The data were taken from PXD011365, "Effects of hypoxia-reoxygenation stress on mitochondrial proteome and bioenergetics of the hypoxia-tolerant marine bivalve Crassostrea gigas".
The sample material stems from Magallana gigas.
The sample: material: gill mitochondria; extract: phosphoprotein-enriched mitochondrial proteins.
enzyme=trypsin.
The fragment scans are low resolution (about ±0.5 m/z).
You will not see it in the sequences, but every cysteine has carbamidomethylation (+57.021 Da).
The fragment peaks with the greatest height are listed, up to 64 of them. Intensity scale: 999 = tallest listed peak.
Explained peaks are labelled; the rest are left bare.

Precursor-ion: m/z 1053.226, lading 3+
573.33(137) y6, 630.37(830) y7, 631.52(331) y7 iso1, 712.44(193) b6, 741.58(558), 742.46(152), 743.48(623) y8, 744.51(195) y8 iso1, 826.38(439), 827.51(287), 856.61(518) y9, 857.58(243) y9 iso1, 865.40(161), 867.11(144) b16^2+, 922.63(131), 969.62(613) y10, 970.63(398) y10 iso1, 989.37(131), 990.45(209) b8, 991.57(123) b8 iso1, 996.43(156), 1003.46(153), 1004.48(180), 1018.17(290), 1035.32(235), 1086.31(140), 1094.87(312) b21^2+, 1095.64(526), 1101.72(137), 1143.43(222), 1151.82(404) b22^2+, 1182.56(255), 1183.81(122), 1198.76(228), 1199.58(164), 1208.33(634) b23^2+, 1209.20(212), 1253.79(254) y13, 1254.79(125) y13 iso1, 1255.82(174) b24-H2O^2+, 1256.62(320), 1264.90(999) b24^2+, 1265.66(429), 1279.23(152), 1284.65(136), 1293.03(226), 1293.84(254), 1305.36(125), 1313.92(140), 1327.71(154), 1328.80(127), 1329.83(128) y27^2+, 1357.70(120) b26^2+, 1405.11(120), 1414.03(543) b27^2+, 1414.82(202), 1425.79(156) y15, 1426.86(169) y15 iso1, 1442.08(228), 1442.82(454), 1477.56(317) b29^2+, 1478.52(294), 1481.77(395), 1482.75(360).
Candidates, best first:
1) LKEELVDYGPDSETGVTAANVLLIGQIGAGK | high
PTMs: none
Calculated monoisotopic mass: 3156.6554 Da
Observed mass: 3156.656 Da